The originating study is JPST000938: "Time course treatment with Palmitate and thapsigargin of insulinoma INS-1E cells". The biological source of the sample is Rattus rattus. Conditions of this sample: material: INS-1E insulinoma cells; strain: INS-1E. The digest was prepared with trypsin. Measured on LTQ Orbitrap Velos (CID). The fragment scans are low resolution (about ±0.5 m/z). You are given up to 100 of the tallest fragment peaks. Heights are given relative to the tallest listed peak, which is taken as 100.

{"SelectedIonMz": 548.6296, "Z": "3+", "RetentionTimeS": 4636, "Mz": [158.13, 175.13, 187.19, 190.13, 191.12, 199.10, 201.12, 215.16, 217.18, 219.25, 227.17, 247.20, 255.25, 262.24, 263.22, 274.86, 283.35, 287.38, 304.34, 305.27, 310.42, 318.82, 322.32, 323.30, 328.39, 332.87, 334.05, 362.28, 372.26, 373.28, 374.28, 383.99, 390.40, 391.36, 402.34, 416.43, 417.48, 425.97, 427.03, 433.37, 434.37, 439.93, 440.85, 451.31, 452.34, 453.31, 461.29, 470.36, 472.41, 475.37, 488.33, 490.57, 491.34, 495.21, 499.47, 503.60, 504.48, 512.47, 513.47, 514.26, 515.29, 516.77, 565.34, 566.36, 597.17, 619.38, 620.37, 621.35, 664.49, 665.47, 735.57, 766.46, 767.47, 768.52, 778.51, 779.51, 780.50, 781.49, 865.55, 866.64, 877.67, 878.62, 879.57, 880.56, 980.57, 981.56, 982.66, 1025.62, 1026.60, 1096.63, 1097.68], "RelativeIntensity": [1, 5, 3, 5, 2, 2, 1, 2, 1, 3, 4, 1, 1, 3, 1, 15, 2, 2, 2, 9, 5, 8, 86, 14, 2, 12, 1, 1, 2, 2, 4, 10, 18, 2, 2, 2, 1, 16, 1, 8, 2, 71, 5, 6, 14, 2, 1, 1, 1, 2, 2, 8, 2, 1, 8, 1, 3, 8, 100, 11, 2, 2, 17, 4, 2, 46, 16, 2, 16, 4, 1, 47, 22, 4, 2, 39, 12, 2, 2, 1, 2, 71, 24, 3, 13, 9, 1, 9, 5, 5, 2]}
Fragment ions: b6++ (513.47); y2+ (322.32); b5+ (878.62); b5++ (439.93); y6+ (766.46); y5+ (619.38); b4+ (779.51); b5+ iso1 (879.57); y6+ iso1 (767.47); b4++ (390.40); b2+ (565.34); b3+ (664.49); y5+ iso1 (620.37); y4++ (274.86); b1+ (452.34); y8+ (980.57); b4+ iso1 (780.50); b3++ (332.87); y6++ (383.99); y8+ iso1 (981.56); y2-NH3+ (305.27); b6+ (1025.62); y7++ or y3-H2O+ (433.37); y3+ (451.31); y1+ (175.13); y5++ (310.42); b7+ (1096.63); b6+ iso1 (1026.60); b3+ iso1 (665.47); b2+ iso1 (566.36); b6-H2O++ (504.48); b7+ iso1 (1097.68); y7+ (865.55); y2-H2O+ (304.34); b1+ iso1 (453.31); y7+ iso1 (866.64)
Ranked matches:
  [iTRAQ8plex]-M[Oxidation]LVDVFAPEFR (0.99)
Chemical formula: C69[13C]7H118N17[15N]O20S
Explained intensity: 81%
Bond coverage: 10 of 10
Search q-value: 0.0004
Precursor neutral mass: 1642.867 Da
Order not fixed by the main ion series: none